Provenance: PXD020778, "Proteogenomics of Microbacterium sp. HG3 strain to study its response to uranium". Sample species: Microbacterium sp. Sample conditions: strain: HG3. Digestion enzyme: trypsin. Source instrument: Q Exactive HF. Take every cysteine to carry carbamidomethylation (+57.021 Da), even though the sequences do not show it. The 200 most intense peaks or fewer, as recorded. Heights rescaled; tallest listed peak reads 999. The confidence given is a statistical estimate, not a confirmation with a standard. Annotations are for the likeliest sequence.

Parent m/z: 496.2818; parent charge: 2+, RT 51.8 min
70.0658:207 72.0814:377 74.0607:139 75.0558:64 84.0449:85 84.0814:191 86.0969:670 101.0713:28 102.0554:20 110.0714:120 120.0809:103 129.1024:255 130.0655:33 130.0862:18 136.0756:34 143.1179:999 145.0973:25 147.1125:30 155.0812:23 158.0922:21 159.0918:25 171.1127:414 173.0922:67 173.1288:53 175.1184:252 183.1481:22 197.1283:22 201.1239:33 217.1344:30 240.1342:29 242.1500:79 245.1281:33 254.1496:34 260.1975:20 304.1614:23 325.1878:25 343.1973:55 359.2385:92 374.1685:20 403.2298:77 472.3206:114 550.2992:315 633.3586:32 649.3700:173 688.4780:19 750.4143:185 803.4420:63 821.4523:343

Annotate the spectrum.
143.1179 → a2
86.0969 → imm L/I
171.1127 → b2
72.0814 → imm V
821.4523 → y7
550.2992 → y4
175.1184 → y1
750.4143 → y6
649.3700 → y5
74.0607 → imm T
120.0809 → imm F
84.0449 → imm E-18
242.1500 → b3
403.2298 → y3
173.0922 → internal AT
803.4420 → y7-18
343.1973 → b4
173.1288 → internal TV-28
201.1239 → internal TV
325.1878 → y5(2+)
145.0973 → internal AT-28
155.0812 → internal AT-18
304.1614 → y2
158.0922 → y1-17
102.0554 → imm E

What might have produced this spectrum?
- GIATVFVER: confident, 99%

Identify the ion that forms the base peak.
m/z 143.1179 is due to a2, that is, the first 2 residues (GI), charge 1+, minus CO.

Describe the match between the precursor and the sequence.
The mass error is -0.8 ppm, as the calculated m/z is 496.2822.

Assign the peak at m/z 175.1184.
You are looking at y1 at m/z 175.1184, which corresponds to the last residue (R), charge 1+.

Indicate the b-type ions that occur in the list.
b2, b3 and b4.